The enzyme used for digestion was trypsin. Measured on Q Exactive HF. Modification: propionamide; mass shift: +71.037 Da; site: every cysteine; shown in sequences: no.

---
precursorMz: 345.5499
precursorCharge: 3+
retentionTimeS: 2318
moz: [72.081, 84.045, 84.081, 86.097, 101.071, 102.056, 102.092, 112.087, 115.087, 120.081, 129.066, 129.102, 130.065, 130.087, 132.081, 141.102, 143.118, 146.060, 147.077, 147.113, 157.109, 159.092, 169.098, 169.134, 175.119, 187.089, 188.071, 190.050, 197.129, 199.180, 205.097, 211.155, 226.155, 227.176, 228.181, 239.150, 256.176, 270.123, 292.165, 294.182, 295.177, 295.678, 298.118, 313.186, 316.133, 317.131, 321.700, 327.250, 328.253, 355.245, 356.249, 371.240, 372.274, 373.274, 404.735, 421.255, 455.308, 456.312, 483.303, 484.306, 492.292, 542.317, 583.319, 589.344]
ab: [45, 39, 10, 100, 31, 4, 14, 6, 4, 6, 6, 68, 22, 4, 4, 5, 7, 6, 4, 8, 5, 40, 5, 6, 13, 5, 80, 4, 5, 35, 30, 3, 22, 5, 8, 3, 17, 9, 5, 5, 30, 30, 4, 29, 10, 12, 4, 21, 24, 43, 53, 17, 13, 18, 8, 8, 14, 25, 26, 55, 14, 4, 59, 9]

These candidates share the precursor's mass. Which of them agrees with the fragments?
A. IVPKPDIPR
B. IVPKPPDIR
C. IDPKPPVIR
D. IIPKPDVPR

D, that is, IIPKPDVPR. Tally of matched b and y ions: 1 for A, 1 for B, 2 for C and 6 for D.

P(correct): 0.90
Peak annotations: 86.097 imm(L/I), 583.319 y5, 72.081 imm(V), 199.180 a2, 371.240 y3, 175.119 y1, 84.081 imm(K-NH3), 404.735 y7²⁺, 112.087 imm(R-NH3), 292.165 y5²⁺, 227.176 b2, 157.109 y1-H2O